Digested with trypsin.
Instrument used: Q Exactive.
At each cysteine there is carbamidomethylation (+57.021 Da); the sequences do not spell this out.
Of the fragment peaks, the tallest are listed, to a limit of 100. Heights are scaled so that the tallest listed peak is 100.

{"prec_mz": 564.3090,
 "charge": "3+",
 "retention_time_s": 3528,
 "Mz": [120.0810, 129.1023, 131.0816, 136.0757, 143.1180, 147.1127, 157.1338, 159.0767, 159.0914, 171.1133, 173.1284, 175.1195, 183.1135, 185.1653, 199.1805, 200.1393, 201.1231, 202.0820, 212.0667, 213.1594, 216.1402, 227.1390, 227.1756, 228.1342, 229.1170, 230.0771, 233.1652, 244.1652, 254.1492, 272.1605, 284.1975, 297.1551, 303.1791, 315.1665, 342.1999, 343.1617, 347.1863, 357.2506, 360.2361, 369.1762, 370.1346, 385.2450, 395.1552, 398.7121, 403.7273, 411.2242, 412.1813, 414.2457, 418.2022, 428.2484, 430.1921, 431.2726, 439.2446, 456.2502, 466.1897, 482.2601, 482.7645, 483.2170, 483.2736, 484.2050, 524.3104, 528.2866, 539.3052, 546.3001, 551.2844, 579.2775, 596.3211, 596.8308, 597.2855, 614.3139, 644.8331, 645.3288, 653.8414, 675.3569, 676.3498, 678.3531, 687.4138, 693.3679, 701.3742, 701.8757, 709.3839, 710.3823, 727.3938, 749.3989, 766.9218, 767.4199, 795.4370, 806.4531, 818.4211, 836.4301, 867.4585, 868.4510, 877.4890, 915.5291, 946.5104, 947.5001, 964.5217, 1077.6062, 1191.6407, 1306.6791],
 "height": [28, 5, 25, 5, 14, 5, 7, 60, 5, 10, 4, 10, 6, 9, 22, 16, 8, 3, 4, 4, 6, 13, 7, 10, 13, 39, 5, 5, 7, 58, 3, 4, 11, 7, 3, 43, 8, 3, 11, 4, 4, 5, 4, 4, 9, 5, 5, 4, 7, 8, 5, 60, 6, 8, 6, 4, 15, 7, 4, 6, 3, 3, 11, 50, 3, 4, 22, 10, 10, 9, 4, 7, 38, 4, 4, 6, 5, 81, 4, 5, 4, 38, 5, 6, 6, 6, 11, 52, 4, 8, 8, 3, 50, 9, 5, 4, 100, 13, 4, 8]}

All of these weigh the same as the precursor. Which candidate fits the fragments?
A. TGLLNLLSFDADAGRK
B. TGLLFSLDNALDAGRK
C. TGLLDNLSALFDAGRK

Answer: C
Matched b and y fragment ions: 14 for A, 13 for B and 26 for C.

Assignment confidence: 0.99
Fragment annotation:
120.0810,Imm-F
129.1023,y1-H2O+
131.0816,a2+
143.1180,int. GL-CO
147.1127,y1+
159.0767,b2+
171.1133,int. GL
173.1284,int. LS-CO
183.1135,int. LS-H2O
199.1805,int. LL-CO
200.1393,int. NL-CO
201.1231,int. LS
202.0820,int. DN-CO
216.1402,y4++
227.1756,int. LL
228.1342,int. NL
229.1170,int. LD
230.0771,int. DN
244.1652,a3+
254.1492,b3-H2O+
272.1605,b3+
284.1975,int. GLL
297.1551,int. NLS-H2O
315.1665,int. NLS
342.1999,int. LLD
343.1617,int. LDN
347.1863,y6++
357.2506,a4+
360.2361,y3+
385.2450,b4+
403.7273,y7++
414.2457,y4-NH3+
430.1921,int. DNLS
431.2726,y4+
439.2446,y8++
482.2601,b5-H2O+
482.7645,y9++
528.2866,y5-H2O+
539.3052,y10++
546.3001,y5+
597.2855,b6-NH3+
614.3139,b6+
644.8331,y12-H2O++
645.3288,y12-NH3++
653.8414,y12++
675.3569,y6-H2O+
693.3679,y6+
701.3742,y13-H2O++
701.8757,y13-NH3++
709.3839,b7-H2O+
710.3823,y13++
727.3938,b7+
766.9218,y14++
767.4199,y14++ isotope
795.4370,y15++
806.4531,y7+
867.4585,b9-H2O+
877.4890,y8+
946.5104,y9-H2O+
947.5001,y9-NH3+
964.5217,y9+
1077.6062,y10+
1191.6407,y11+
1306.6791,y12+